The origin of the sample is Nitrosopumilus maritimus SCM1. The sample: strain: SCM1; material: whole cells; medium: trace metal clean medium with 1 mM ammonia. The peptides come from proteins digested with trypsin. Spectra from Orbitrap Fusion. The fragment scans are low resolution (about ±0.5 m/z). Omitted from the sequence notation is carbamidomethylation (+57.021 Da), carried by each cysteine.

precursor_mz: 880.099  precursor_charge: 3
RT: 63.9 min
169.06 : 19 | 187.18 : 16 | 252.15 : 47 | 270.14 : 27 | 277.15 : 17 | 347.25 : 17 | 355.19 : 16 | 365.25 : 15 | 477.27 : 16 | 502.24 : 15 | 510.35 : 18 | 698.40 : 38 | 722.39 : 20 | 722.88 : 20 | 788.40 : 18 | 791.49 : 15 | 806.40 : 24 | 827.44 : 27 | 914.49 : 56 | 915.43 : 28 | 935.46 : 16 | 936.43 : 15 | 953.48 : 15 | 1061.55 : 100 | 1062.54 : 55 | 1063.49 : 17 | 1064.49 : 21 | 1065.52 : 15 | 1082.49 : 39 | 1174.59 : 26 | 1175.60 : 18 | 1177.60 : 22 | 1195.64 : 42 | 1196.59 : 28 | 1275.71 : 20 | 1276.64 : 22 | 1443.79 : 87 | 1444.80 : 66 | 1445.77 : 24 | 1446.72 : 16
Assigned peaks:
347.25: y3 +TVK
510.35: y4 +Y
698.40: y6 +GM
827.44: y7 +E
914.49: y8 +S
1061.55: y9 +F
1174.59: y10 +I
1275.71: y11 +T
1443.79: y13 +PA
722.39: y13^2
806.40: b8
953.48: b9 +F
477.27: b9^2
1082.49: b10 +E
1195.64: b11 +L
169.06: b2-17
355.19: b4-17
502.24: b5-17
788.40: b8-18
935.46: b9-18
1064.49: b10-18
1177.60: b11-18
915.43: y8 13C
1062.54: y9 13C
1175.60: y10 13C
1196.59: b11 13C
1444.80: y13 13C
What it could be:
* QGGEFSSLFELPATIFSEGMYTVK - high, 99%
Modified residues: none
Calculated mass: 2637.2673 Da
Cleavages seen: 12 of 23
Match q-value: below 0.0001
From protein: LTD domain-containing protein (Nmar_0616, A9A383)
Location: 792-815
Protein's organism: Nitrosopumilus maritimus
Measured neutral mass: 2637.275 Da
Order not shown by the fragments: Q1-L8, P12-A13, G19-M20, T22-K24